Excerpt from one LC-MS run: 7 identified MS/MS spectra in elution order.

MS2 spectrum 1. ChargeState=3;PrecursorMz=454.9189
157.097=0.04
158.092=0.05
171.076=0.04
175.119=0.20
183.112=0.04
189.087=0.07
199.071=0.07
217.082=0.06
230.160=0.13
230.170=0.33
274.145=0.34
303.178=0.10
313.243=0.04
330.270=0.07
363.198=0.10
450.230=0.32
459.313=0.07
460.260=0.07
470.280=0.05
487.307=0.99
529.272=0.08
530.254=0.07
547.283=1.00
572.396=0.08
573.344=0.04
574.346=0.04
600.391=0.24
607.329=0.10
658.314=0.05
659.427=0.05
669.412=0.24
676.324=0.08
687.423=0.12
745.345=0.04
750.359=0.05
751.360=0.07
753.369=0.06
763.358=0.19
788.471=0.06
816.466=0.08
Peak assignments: 175.12 [y1 +R]; 363.20 [y3 +ST]; 450.23 [y4 +S]; 547.28 [y5 +P]; 274.15 [y5 2+]; 676.32 [y6 +E]; 763.36 [y7 +S]; 487.31 [b2 +K(+229.16)E]; 600.39 [b3 +L]; 687.42 [b4 +S]; 816.47 [b5 +E]; 158.09 [y1-NH3]; 529.27 [y5-H2O]; 530.25 [y5-NH3]; 658.31 [y6-H2O]; 745.35 [y7-H2O]; 470.28 [b2-NH3]; 669.41 [b4-H2O]; 330.27 [a1]; 459.31 [a2]; 572.40 [a3]; 659.43 [a4]; 788.47 [a5]; 171.08 [internal ST-H2O]; 189.09 [internal ST]; 199.07 [internal SE-H2O]; 217.08 [internal SE]; 230.17 [intact tag]
Hits:
1. K(+229.16)ELSEPSSTR - highly likely, 85%
2. (+229.16)-KELSEPSSTR - less likely, 15%
The fragments leave the site open.

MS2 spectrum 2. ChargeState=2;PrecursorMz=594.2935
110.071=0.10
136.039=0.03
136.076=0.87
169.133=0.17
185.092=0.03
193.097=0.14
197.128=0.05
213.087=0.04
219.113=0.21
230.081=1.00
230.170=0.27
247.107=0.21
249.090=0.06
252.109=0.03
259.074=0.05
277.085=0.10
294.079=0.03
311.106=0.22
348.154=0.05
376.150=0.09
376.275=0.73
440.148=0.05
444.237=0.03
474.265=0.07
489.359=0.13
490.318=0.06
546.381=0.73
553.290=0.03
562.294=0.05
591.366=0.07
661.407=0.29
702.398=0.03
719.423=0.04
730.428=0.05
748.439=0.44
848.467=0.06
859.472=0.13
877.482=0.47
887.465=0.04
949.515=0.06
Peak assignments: 376.28 [y1 +K(+229.16)]; 489.36 [y2 +I]; 546.38 [y3 +G]; 661.41 [y4 +D]; 748.44 [y5 +S]; 877.48 [y6 +E]; 311.11 [b2 +YM(+15.99)]; 440.15 [b3 +E]; 730.43 [y5-H2O]; 859.47 [y6-H2O]; 247.11 [b2-CH4SO]; 376.15 [b3-CH4SO]; 562.29 [precursor-CH4SO 2+]; 249.09 [internal M(+15.99)E-CO]; 259.07 [internal M(+15.99)E-H2O]; 277.09 [internal M(+15.99)E]; 136.08 [imm Y]; 230.17 [intact tag]
Hits:
1. YM(+15.99)ESDGIK(+229.16) - almost certain, 99%

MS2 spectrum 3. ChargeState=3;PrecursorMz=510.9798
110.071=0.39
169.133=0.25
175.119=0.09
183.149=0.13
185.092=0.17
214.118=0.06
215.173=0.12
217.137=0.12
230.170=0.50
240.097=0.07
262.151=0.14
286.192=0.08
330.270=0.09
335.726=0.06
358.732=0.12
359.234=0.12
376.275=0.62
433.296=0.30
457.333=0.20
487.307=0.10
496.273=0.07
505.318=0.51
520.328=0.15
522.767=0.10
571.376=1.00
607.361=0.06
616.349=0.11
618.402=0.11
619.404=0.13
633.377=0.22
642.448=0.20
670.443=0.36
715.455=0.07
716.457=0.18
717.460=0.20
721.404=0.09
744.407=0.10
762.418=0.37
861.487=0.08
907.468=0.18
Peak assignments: 376.28 [y1 +K(+229.16)]; 505.32 [y2 +E]; 633.38 [y3 +Q]; 762.42 [y4 +E]; 861.49 [y5 +V]; 457.33 [b2 +K(+229.16)V]; 571.38 [b3 +N]; 286.19 [b3 2+]; 670.44 [b4 +V]; 335.73 [b4 2+]; 487.31 [y2-H2O]; 616.35 [y3-NH3]; 744.41 [y4-H2O]; 330.27 [a1]; 642.45 [a4]; 214.12 [internal VN]; 230.17 [intact tag]
Hits:
1. K(+229.16)VNVVEQEK(+229.16) - highly likely, 85%
2. (+229.16)-KVNVVEQEK(+229.16) - less likely, 10%
The fragments leave the site open.

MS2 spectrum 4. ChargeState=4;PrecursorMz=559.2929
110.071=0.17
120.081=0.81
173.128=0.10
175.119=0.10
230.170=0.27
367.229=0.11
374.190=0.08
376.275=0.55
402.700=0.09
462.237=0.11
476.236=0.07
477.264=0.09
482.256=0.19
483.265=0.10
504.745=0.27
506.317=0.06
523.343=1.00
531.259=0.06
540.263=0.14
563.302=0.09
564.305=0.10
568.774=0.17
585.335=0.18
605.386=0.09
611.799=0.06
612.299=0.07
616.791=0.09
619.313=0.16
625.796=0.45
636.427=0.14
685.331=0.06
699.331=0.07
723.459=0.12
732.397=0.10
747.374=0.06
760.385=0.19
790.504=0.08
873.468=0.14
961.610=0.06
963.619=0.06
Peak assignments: 376.28 [y1 +K(+229.16)]; 523.34 [y2 +F]; 636.43 [y3 +L]; 723.46 [y4 +S]; 367.23 [b1 +(+229.16)-H]; 482.26 [b2 +N(+0.98)]; 619.31 [b3 +H]; 747.37 [b4 +Q]; 374.19 [b4 2+]; 402.70 [b5 2+ +G]; 476.24 [b6 2+ +F]; 504.75 [b7 2+ +G]; 540.26 [b8 2+ +A]; 568.77 [b9 2+ +G]; 625.80 [b10 2+ +N]; 699.33 [b11 2+ +F]; 506.32 [y2-NH3]; 531.26 [b8-H2O 2+]; 616.79 [b10-H2O 2+]; 462.24 [internal FNSL]; 110.07 [imm H]; 120.08 [imm F]; 230.17 [intact tag]
Hits:
1. (+229.16)-HN(+0.98)HQGFGAGNFNSLFK(+229.16) - almost certain, 99%

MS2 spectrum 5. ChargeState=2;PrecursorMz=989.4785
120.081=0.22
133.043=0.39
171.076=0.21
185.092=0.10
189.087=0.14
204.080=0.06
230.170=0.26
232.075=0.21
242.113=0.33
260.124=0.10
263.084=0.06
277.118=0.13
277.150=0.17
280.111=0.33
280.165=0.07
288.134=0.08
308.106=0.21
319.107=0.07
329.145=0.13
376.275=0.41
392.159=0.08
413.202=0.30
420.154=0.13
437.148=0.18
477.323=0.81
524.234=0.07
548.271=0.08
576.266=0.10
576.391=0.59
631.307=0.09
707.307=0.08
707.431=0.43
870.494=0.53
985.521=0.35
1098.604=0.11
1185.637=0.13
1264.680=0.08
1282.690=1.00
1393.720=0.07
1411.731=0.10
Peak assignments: 376.28 [y1 +K(+229.16)]; 477.32 [y2 +T]; 576.39 [y3 +V]; 707.43 [y4 +M]; 870.49 [y5 +Y]; 985.52 [y6 +D]; 1098.60 [y7 +L]; 1185.64 [y8 +S]; 1282.69 [y9 +P]; 1411.73 [y10 +E]; 189.09 [b2 +TS]; 260.12 [b3 +A]; 420.15 [b4 +C(+57.02)]; 1264.68 [y9-H2O]; 1393.72 [y10-H2O]; 171.08 [b2-H2O]; 242.11 [b3-H2O]; 392.16 [a4]; 185.09 [internal PS]; 204.08 [internal AC(+57.02)-CO]; 232.08 [internal AC(+57.02)]; 277.12 [internal FE]; 280.11 [internal C(+57.02)F-CO]; 308.11 [internal C(+57.02)F]; 319.11 [internal SAC(+57.02)]; 413.20 [internal PSLD]; 437.15 [internal C(+57.02)FE]; 576.27 [internal PSLDY]; 707.31 [internal PSLDYM]; 120.08 [imm F]; 133.04 [imm C(cam)]; 230.17 [intact tag]
Hits:
1. TSAC(+57.02)FEPSLDYMVTK(+229.16) - almost certain, 99%

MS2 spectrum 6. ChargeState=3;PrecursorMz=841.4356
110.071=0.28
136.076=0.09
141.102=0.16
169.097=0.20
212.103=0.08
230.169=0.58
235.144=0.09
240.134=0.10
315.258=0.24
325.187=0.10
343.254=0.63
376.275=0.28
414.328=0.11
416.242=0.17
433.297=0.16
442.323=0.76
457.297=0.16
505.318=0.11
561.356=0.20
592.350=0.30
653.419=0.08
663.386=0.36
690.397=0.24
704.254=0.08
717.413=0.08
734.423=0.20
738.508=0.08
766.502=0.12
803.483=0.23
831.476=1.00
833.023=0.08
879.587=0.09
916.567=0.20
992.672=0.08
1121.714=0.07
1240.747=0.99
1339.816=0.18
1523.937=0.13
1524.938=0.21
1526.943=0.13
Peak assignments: 376.28 [y1 +K(+229.16)]; 505.32 [y2 +E]; 592.35 [y3 +S]; 663.39 [y4 +A]; 734.42 [y5 +A]; 831.48 [y6 +P]; 416.24 [y6 2+]; 235.14 [a2]; 240.13 [internal PAA]; 136.08 [imm Y]; 230.17 [intact tag]
Hits:
1. VYEGSILEADC(+57.02)DILIPAASEK(+229.16) - highly likely, 90%

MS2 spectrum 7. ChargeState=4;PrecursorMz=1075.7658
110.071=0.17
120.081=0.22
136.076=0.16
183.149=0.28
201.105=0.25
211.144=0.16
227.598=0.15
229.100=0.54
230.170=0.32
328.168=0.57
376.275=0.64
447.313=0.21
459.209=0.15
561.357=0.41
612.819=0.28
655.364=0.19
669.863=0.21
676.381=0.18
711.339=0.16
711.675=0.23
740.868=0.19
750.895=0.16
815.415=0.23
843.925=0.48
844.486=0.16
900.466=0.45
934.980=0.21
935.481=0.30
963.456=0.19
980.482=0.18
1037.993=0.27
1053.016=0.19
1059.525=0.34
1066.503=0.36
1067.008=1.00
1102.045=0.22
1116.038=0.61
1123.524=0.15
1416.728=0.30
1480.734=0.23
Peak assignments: 376.28 [y1 +K(+229.16)]; 447.31 [y2 +A]; 676.38 [y4 +DN]; 1066.50 [y7 +DQM(+15.99)]; 1123.52 [y8 +G]; 1480.73 [y11 +PLF]; 740.87 [y11 2+]; 561.36 [b3 +(+229.16)-AFI]; 612.82 [b10 2+]; 750.90 [b12 2+ +IY]; 815.42 [b13 2+ +E]; 843.93 [b14 2+ +G]; 900.47 [b15 2+ +I]; 980.48 [b16 2+ +C(+57.02)]; 1037.99 [b17 2+ +N(+0.98)]; 711.34 [b18 3+ +G]; 1116.04 [b19 2+ +V]; 1059.53 [y8-CH4SO]; 1416.73 [y11-CH4SO]; 183.15 [internal PL-CO]; 201.11 [internal PM-CO]; 211.14 [internal PL]; 229.10 [internal PM]; 328.17 [internal VPM]; 459.21 [internal PMVM]; 110.07 [imm H]; 120.08 [imm F]; 136.08 [imm Y]; 230.17 [intact tag]; 711.68 [b18 3+ isotope]
Hits:
1. (+229.16)-AFITHSGSHGIYEGIC(+57.02)N(+0.98)GVPMVMMPLFGDQM(+15.99)DNAK(+229.16) - highly likely, 90%

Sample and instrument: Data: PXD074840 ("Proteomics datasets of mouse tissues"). Material from Mus musculus was analysed. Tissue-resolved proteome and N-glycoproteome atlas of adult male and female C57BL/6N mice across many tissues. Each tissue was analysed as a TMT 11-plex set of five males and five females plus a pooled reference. Recorded for this sample: strain: C57BL/6N; sex: male and female mixed in TMT set. Digestion was done with trypsin. For these measurements the instrument was Orbitrap Exploris 240 and fragmentation was done by HCD.